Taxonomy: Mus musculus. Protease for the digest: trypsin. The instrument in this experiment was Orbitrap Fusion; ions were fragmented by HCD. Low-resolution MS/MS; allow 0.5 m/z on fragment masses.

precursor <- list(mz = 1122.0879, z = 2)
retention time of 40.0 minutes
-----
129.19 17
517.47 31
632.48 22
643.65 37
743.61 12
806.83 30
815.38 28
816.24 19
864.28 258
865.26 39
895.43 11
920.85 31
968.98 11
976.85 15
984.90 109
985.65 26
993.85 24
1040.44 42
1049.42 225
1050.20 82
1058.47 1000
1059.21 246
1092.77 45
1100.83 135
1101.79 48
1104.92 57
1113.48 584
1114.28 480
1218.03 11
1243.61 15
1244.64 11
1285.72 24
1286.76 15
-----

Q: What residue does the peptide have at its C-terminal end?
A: It is lysine (K).

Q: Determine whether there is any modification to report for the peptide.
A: None.

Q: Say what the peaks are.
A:
517.47 y_4+
632.48 y_5+ +D
1285.72 y_10+
643.65 y_10++
1243.61 b_11+
864.28 b_15++
984.90 b_17++ +IK
1049.42 b_18++ +E
129.19 y_1-H2O+
1113.48 prec-H2O++
1244.64 b_11+ isotope
1286.76 y_10+ isotope

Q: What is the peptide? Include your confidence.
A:
- GYSFTTTAEREIVRDIKEK (prob. 99%)

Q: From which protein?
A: Actin, cytoplasmic 2 (Actg1, P63260), residues 197 to 215; number of other genes with the same peptide: 1.

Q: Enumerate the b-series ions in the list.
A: b11, b15, b17 and b18.

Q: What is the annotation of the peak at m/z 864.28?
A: The m/z 864.28 peak is b_15++, meaning the first 15 residues (GYSFTTTAEREIVRD), charge 2+.